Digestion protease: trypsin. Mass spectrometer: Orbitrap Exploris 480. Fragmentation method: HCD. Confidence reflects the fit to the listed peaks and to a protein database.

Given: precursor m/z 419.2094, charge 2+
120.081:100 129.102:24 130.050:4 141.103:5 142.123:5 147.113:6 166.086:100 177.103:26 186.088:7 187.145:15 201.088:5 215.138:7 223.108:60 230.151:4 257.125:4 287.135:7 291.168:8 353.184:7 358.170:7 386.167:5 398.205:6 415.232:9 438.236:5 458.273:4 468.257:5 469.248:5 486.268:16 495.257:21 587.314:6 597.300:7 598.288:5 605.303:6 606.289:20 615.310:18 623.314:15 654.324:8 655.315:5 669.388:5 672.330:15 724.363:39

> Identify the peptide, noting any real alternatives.
  KTGQAEGF (confidence 99%)

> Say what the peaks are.
120.081 imm F; 166.086 y1; 186.088 GQ internal; 201.088 AE internal; 223.108 y2; 230.151 b2; 257.125 GQA internal; 287.135 TGQ internal; 358.170 TGQA internal; 386.167 GQAE internal; 398.205 b4-17; 415.232 b4; 458.273 a5; 468.257 b5-18; 486.268 b5; 587.314 a6; 597.300 b6-18; 598.288 b6-17; 615.310 b6; 654.324 b7-18; 672.330 b7

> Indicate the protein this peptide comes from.
Cytochrome c (cyc, Q6IQM2), residues 40 to 47.

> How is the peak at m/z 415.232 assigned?
The annotation at m/z 415.232 is b4, which stands for the first 4 residues (KTGQ), charge 1+.